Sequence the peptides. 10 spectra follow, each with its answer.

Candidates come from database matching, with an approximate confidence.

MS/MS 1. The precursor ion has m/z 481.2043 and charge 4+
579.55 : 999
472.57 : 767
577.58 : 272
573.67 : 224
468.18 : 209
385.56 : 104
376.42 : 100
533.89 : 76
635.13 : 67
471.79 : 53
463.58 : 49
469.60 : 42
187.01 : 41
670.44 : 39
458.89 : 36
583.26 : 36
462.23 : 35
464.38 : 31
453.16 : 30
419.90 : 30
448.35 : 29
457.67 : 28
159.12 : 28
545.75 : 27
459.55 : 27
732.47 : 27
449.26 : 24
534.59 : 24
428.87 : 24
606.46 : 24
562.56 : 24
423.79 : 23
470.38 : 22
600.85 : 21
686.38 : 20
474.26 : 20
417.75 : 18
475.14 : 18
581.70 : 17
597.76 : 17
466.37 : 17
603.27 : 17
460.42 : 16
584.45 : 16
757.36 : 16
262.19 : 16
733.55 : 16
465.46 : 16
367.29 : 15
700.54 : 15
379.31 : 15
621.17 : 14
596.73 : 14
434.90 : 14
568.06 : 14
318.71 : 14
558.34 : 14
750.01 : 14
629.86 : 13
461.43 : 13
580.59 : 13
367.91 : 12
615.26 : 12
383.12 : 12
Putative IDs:
- DATHNDDSDGHAGFSFTK 98%
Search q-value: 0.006; Precursor neutral mass: 1920.788 Da
Peak labels:
m/z 579.55: y16+++
m/z 577.58: y11++
m/z 468.18: y9-NH3++
m/z 385.56: y11+++ or b7++
m/z 376.42: b7-H2O++
m/z 533.89: y10++
m/z 187.01: b2+
m/z 583.26: b11++
m/z 159.12: a2+
m/z 686.38: y6+

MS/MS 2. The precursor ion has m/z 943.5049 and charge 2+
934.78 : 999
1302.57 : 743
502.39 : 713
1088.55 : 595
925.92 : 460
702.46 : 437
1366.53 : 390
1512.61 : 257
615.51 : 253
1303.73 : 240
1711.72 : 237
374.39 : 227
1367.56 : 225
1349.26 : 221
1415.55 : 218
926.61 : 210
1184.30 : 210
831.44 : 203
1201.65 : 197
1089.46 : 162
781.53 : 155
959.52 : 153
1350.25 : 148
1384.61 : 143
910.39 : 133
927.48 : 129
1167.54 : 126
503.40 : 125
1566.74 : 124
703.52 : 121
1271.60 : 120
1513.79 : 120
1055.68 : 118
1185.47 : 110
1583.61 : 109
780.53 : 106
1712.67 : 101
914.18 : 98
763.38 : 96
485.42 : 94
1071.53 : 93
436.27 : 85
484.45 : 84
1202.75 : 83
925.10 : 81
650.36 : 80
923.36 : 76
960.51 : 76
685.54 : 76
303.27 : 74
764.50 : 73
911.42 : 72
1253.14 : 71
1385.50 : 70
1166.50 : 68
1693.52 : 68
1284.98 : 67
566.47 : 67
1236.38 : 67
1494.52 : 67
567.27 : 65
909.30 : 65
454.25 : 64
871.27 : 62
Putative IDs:
- QGATLITLEQESIQAQR 99%
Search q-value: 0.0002; Precursor neutral mass: 1884.995 Da
Peak labels:
m/z 934.78: precursor-H2O++
m/z 1302.57: y11+
m/z 502.39: y4+
m/z 1088.55: y9+
m/z 702.46: y6+
m/z 1512.61: b14+
m/z 615.51: y5+
m/z 1303.73: y11+ M+1
m/z 1711.72: b16+
m/z 374.39: y3+
m/z 1415.55: y12+
m/z 831.44: y7+
m/z 1201.65: y10+
m/z 1089.46: y9+ M+1
m/z 781.53: b8-NH3+
m/z 959.52: y8+
m/z 1384.61: b13+
m/z 910.39: b9-NH3+
m/z 1167.54: b11-NH3+
m/z 503.40: y4+ M+1
m/z 1566.74: b15-NH3+
m/z 703.52: y6+ M+1
m/z 1271.60: b12+
m/z 1513.79: b14+ M+1
m/z 1055.68: b10+
m/z 1583.61: b15+
m/z 780.53: b8-H2O+
m/z 1712.67: b16+ M+1
m/z 1071.53: y9-NH3+
m/z 1202.75: y10+ M+1
m/z 960.51: y8+ M+1
m/z 685.54: b7+
m/z 303.27: y2+
m/z 911.42: b9-NH3+ M+1
m/z 1385.50: b13+ M+1
m/z 1166.50: b11-H2O+
m/z 566.47: b6-H2O+
m/z 454.25: b5-NH3+

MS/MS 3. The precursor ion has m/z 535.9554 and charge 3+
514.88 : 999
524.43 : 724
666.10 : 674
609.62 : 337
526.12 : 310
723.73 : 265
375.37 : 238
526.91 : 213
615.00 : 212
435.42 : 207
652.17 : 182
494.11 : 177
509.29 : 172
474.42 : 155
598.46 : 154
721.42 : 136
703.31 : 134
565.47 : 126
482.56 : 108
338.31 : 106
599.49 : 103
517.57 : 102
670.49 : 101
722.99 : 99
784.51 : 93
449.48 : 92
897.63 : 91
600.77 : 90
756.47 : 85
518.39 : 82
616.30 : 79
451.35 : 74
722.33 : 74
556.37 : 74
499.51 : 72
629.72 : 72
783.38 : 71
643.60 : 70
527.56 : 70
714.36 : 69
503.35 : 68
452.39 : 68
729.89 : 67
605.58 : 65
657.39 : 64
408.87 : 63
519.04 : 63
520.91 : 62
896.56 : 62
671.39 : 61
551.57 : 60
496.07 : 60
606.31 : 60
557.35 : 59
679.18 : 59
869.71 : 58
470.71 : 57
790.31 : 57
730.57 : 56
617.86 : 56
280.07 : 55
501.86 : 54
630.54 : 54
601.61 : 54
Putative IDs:
- M[Oxidation]QLNASEISDLIKK 99%
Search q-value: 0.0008; Precursor neutral mass: 1604.844 Da
Peak labels:
m/z 666.10: y12++
m/z 609.62: y11++
m/z 598.46: y5-H2O+
m/z 703.31: y6+
m/z 616.30: y5+
m/z 503.35: b4+
m/z 729.89: y13++
m/z 408.87: y7++
m/z 790.31: b7+

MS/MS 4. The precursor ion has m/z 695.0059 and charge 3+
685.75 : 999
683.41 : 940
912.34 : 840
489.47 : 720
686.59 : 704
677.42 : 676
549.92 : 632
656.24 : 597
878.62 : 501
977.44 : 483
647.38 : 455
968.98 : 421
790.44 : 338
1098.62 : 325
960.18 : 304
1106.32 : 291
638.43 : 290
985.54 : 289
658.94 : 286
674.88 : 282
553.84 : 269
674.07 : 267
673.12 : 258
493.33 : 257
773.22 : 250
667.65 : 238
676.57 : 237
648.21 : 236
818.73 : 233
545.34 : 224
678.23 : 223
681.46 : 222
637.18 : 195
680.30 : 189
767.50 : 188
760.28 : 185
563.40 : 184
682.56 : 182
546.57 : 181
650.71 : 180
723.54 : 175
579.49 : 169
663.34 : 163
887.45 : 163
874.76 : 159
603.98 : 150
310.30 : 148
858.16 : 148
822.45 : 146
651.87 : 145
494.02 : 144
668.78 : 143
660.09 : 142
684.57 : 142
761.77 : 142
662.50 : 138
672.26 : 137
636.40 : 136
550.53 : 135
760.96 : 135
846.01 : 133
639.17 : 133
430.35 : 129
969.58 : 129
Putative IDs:
- M[Oxidation]SNTLNLSNDPIENTLYK 99%
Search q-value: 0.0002; Precursor neutral mass: 2081.996 Da
Peak labels:
m/z 489.47: y8++
m/z 677.42: b6+
m/z 878.62: b16-H2O++
m/z 977.44: y8+
m/z 647.38: y11++
m/z 968.98: b17++ or y17++
m/z 790.44: b7+
m/z 638.43: y5+
m/z 658.94: b12++
m/z 553.84: b10++
m/z 678.23: b6+ M+1
m/z 767.50: y6+
m/z 563.40: b5+
m/z 723.54: b13++
m/z 887.45: b16++
m/z 603.98: y10++
m/z 310.30: y2+
m/z 760.96: y13++

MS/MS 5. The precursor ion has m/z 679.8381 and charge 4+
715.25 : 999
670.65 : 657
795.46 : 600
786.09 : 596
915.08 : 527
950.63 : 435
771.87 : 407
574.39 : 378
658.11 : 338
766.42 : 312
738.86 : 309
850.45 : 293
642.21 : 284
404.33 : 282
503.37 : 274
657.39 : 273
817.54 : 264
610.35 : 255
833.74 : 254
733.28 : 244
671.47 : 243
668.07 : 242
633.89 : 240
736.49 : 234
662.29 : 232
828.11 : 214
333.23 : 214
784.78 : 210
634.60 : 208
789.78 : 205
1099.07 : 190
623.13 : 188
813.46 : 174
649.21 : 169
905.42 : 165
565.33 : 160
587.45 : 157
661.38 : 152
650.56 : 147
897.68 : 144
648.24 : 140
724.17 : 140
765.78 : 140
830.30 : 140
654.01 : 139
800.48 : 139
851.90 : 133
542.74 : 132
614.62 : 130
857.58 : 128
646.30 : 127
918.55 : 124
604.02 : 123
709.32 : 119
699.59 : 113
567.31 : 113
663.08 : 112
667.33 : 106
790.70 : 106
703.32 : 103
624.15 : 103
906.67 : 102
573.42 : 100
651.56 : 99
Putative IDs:
- TVETDKRDEANVLVEEANEAVADAK 99%
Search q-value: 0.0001; Precursor neutral mass: 2715.323 Da
Peak labels:
m/z 715.25: b19+++
m/z 795.46: b22+++
m/z 786.09: b14++
m/z 915.08: b16++
m/z 950.63: b17++
m/z 771.87: b21+++
m/z 574.39: y6+
m/z 738.86: b20+++
m/z 850.45: b15++
m/z 404.33: y4+
m/z 503.37: y5+
m/z 657.39: b6-NH3+
m/z 817.54: y8+
m/z 736.49: b13++
m/z 333.23: y3+
m/z 800.48: y8-NH3+
m/z 703.32: y7+
m/z 573.42: b10++

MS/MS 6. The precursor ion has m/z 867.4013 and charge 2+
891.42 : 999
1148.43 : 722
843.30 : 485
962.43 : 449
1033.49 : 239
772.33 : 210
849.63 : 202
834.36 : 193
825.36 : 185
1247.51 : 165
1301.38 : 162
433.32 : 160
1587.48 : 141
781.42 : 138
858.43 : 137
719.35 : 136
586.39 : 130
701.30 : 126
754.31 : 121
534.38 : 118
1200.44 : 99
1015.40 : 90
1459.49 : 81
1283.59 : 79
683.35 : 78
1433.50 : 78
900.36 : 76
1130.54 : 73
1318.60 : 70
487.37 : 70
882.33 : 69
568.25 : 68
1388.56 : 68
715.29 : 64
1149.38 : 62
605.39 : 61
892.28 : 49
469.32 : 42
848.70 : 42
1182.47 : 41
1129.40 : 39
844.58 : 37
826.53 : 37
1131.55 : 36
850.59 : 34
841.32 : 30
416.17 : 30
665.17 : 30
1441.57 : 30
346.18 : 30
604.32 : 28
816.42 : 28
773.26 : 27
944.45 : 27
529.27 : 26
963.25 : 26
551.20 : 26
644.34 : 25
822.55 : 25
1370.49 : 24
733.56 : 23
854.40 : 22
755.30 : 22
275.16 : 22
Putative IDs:
- TAQDAVDAAGDNATSAQK 99%
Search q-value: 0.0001; Precursor neutral mass: 1732.788 Da
Peak labels:
m/z 891.42: y9+
m/z 1148.43: y12+
m/z 843.30: b9+
m/z 962.43: y10+
m/z 1033.49: y11+
m/z 772.33: b8+
m/z 834.36: y8+
m/z 825.36: b9-H2O+
m/z 1247.51: y13+
m/z 1301.38: b14+
m/z 433.32: y4+
m/z 1587.48: b17+
m/z 781.42: y16++
m/z 858.43: precursor-H2O++
m/z 719.35: y7+
m/z 586.39: b6+
m/z 701.30: b7+
m/z 754.31: b8-H2O+
m/z 534.38: y5+
m/z 1200.44: b13+
m/z 1015.40: b11+
m/z 1459.49: b16+
m/z 1283.59: b14-H2O+
m/z 683.35: b7-H2O+
m/z 1433.50: y15+
m/z 900.36: b10+
m/z 1130.54: y12-H2O+
m/z 1318.60: y14+
m/z 487.37: b5+
m/z 882.33: b10-H2O+
m/z 568.25: b6-H2O+
m/z 1388.56: b15+
m/z 1149.38: y12+ M+1
m/z 605.39: y6+
m/z 892.28: y9+ M+1
m/z 469.32: b5-H2O+
m/z 1182.47: b13-H2O+
m/z 1129.40: b12+
m/z 826.53: b9-H2O+ M+1
m/z 1441.57: b16-H2O+
m/z 346.18: y3+
m/z 816.42: y8-H2O+
m/z 773.26: b8+ M+1
m/z 944.45: y10-H2O+
m/z 963.25: y10+ M+1
m/z 1370.49: b15-H2O+
m/z 275.16: y2+

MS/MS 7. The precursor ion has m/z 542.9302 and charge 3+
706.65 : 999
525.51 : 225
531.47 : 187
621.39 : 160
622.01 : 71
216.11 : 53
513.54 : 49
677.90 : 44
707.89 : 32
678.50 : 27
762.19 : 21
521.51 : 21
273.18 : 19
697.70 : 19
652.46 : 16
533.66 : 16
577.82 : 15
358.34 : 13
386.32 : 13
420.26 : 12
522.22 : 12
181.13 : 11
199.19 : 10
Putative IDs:
- SQGLSEWGGHWLNR 90%
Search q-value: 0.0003; Precursor neutral mass: 1625.769 Da
Peak labels:
m/z 706.65: y12++
m/z 621.39: y10++
m/z 216.11: b2+
m/z 513.54: y8++
m/z 677.90: y11++

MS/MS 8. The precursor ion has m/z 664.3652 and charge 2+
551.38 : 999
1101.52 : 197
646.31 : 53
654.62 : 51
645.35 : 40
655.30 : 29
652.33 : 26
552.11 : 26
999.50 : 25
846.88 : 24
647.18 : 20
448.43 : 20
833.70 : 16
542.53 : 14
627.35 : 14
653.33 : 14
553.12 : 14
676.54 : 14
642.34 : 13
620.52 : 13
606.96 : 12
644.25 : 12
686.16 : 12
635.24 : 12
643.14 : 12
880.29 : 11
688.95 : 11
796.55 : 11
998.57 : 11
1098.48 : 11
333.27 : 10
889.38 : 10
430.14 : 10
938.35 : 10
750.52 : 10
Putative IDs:
- LIPDNVEVSVSR 90%
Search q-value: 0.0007; Precursor neutral mass: 1326.716 Da
Peak labels:
m/z 551.38: y10++
m/z 1101.52: y10+
m/z 655.30: precursor-H2O++
m/z 652.33: b6+
m/z 653.33: b6+ M+1

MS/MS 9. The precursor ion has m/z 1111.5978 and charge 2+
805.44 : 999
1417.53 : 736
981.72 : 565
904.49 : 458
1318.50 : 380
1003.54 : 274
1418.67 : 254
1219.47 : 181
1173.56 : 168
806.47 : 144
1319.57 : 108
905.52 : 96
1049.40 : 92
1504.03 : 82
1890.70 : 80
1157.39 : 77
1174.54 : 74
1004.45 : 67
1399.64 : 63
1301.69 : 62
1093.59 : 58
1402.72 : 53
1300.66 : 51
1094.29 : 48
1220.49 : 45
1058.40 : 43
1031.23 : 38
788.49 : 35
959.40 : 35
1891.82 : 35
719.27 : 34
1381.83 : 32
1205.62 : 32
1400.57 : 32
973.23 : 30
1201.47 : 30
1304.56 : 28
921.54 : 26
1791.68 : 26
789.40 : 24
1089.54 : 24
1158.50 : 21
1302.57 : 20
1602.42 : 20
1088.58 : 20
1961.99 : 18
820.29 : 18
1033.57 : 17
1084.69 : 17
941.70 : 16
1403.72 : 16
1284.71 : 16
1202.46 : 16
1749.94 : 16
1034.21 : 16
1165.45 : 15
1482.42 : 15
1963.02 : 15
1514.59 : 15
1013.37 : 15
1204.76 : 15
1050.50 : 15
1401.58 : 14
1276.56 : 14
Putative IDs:
- FIPDFVTTQGIVVPNYVANK 99%
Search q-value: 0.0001; Precursor neutral mass: 2221.181 Da
Peak labels:
m/z 805.44: y7+
m/z 1417.53: b13+
m/z 981.72: y18++
m/z 904.49: y8+
m/z 1318.50: b12+
m/z 1003.54: y9+
m/z 1418.67: b13+ M+1
m/z 1219.47: b11+
m/z 1173.56: y11+
m/z 806.47: y7+ M+1
m/z 1319.57: b12+ M+1
m/z 905.52: y8+ M+1
m/z 1049.40: b9+
m/z 1504.03: y14+
m/z 1890.70: b17+
m/z 1174.54: y11+ M+1
m/z 1004.45: y9+ M+1
m/z 1399.64: b13-H2O+
m/z 1402.72: y13+
m/z 1300.66: b12-H2O+
m/z 1220.49: b11+ M+1
m/z 1891.82: b17+ M+1
m/z 719.27: b6+
m/z 1201.47: b11-H2O+
m/z 921.54: b8+
m/z 1791.68: b16+
m/z 1089.54: b10-NH3+
m/z 1403.72: y13+ M+1
m/z 1050.50: b9+ M+1

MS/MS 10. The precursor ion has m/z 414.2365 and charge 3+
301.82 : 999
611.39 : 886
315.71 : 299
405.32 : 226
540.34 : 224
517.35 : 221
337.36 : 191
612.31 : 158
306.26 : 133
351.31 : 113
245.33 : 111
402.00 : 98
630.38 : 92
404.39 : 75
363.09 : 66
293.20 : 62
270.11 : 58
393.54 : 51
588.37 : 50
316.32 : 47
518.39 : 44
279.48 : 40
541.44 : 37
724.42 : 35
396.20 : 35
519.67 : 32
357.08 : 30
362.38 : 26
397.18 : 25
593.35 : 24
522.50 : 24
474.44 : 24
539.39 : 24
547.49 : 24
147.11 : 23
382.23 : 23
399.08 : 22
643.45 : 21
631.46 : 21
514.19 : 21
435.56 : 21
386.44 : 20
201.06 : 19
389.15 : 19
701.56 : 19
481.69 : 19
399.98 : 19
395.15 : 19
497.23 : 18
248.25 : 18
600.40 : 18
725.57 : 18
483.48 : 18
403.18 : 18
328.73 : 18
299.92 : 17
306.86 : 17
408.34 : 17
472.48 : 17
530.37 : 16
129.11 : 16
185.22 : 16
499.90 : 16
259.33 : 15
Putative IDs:
- FKQILAEYTK 99%
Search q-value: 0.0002; Precursor neutral mass: 1239.688 Da
Peak labels:
m/z 611.39: y5+
m/z 315.71: b5++
m/z 540.34: y4+
m/z 517.35: b4+
m/z 612.31: y5+ M+1
m/z 306.26: y5++
m/z 351.31: b6++
m/z 630.38: b5+
m/z 404.39: b3+
m/z 518.39: b4+ M+1
m/z 541.44: y4+ M+1
m/z 724.42: y6+
m/z 593.35: y5-H2O+
m/z 547.49: y9++
m/z 147.11: y1+
m/z 631.46: b5+ M+1
m/z 725.57: y6+ M+1

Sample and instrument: Species in the dataset: Bathymodiolus thermophilus and Bathymodiolus azoricus. Proteolysis: trypsin. The fragment scans are low resolution (about ±0.5 m/z).